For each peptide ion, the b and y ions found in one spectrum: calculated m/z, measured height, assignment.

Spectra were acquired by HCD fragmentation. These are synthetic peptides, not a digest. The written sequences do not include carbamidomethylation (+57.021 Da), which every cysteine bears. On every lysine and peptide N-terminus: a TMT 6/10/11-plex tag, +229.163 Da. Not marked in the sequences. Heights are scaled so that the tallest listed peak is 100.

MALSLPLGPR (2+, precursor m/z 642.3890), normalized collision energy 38
<mz>175.1190</mz><i>33</i> "y1"
<mz>272.1717</mz><i>11</i> "y2"
<mz>329.1932</mz><i>15</i> "y3"
<mz>361.2107</mz><i>77</i> "b1"
<mz>432.2478</mz><i>62</i> "b2"
<mz>442.2773</mz><i>4</i> "y4"
<mz>539.3300</mz><i>39</i> "y5"
<mz>545.3318</mz><i>40</i> "b3"
<mz>632.3639</mz><i>93</i> "b4"
<mz>652.4141</mz><i>15</i> "y6"
<mz>739.4461</mz><i>38</i> "y7"
<mz>745.4479</mz><i>100</i> "b5"
<mz>842.5007</mz><i>8</i> "b6"
<mz>852.5302</mz><i>32</i> "y8"
<mz>923.5673</mz><i>63</i> "y9"
<mz>955.5848</mz><i>20</i> "b7"
<mz>1012.6063</mz><i>12</i> "b8"

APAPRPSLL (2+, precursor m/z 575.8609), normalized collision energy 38
<mz>132.1019</mz><i>4</i> "y1"
<mz>245.1860</mz><i>7</i> "y2"
<mz>301.2073</mz><i>85</i> "b1"
<mz>332.2180</mz><i>2</i> "y3"
<mz>361.7292</mz><i>41</i> "b5(2+)"
<mz>398.2601</mz><i>6</i> "b2"
<mz>410.2556</mz><i>3</i> "b6(2+)"
<mz>425.7609</mz><i>2</i> "y8(2+)"
<mz>429.2708</mz><i>15</i> "y4"
<mz>453.7716</mz><i>6</i> "b7(2+)"
<mz>469.2972</mz><i>47</i> "b3"
<mz>510.3136</mz><i>8</i> "b8(2+)"
<mz>682.4246</mz><i>11</i> "y6"
<mz>722.4510</mz><i>3</i> "b5"
<mz>753.4617</mz><i>5</i> "y7"
<mz>850.5145</mz><i>100</i> "y8"

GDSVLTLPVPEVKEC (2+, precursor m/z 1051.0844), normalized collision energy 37
<mz>402.2186</mz><i>56</i> "b2"
<mz>489.2506</mz><i>39</i> "b3"
<mz>588.3190</mz><i>72</i> "b4"
<mz>665.3490</mz><i>28</i> "y3"
<mz>701.4031</mz><i>66</i> "b5"
<mz>764.4174</mz><i>27</i> "y4"
<mz>802.4508</mz><i>67</i> "b6"
<mz>897.5425</mz><i>36</i> "b13(2+)"
<mz>915.5349</mz><i>44</i> "b7"
<mz>962.0638</mz><i>9</i> "b14(2+)"
<mz>990.5128</mz><i>100</i> "y6"
<mz>1111.6560</mz><i>17</i> "b9"
<mz>1186.6339</mz><i>53</i> "y8"
<mz>1299.7180</mz><i>6</i> "y9"
<mz>1400.7656</mz><i>6</i> "y10"